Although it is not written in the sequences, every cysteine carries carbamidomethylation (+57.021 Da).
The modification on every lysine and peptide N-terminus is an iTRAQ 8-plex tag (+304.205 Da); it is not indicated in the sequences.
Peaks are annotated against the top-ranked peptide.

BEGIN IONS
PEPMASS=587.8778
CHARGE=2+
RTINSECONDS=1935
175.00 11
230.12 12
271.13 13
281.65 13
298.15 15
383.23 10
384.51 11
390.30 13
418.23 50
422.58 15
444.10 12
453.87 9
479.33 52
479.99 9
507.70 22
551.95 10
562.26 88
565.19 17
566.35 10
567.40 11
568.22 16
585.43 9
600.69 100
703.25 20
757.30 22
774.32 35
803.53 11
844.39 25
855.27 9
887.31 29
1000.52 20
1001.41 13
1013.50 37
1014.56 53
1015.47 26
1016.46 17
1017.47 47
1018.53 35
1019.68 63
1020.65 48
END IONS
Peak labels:
m/z 175.00: y1
m/z 585.43: y5
m/z 757.30: y7
m/z 418.23: b1
m/z 703.25: b4
m/z 774.32: b5
m/z 887.31: b6
m/z 1000.52: b7
m/z 271.13: y2-NH3
m/z 383.23: y3-H2O
m/z 568.22: y5-NH3
m/z 390.30: a1
m/z 562.26: a3
m/z 1001.41: b7 iso1
Rank 1: LGDLALLR [0.98]
Modified residues: only the fixed ones
Precursor error: +1.9 ppm
Explained intensity: 34%
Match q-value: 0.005
Measured neutral mass: 1173.741 Da

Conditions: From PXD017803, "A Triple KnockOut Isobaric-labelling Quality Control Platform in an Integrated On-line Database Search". Sampled organism(s): Saccharomyces cerevisiae. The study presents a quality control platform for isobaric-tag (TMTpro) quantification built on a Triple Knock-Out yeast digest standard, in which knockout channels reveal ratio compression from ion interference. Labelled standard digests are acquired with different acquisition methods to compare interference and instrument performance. Cleavage enzyme: trypsin. Fragmentation: CID. MS2 resolution: low (0.5 m/z tolerance).